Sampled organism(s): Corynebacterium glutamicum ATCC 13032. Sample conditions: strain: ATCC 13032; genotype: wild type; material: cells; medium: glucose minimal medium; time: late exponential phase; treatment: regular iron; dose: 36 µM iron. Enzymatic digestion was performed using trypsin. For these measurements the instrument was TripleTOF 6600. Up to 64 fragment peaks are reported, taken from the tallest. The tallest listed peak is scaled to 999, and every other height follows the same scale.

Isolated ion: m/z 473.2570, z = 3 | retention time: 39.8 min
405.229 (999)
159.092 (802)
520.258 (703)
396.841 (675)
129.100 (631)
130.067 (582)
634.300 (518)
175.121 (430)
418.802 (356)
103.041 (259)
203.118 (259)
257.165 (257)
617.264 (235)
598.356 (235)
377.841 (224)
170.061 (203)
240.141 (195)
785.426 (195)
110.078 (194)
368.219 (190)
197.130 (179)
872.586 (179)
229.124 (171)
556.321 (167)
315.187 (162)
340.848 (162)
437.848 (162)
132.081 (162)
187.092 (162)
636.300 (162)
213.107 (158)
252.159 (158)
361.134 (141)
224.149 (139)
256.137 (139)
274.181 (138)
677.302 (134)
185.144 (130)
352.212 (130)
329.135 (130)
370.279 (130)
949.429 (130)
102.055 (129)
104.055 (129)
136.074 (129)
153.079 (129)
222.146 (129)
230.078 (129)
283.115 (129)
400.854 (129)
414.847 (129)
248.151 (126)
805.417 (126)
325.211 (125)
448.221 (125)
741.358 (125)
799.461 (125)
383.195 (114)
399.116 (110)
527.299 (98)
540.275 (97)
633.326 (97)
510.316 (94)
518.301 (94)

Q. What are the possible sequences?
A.
#1 KKIVEWNDMVR (prob. 99%)

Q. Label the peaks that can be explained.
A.
- imm E, 102.055
- imm M, 104.055
- b2(2+), 129.100
- imm W, 159.092
- y1, 175.121
- y3(2+), 203.118
- y2-NH3, 257.165
- b3, 370.279
- y3, 405.229
- y4, 520.258
- y5-NH3, 617.264
- y5, 634.300
- y7, 949.429

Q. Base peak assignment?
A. m/z 405.229 is assigned as y3, that is, the last 3 residues (MVR), charge 1+.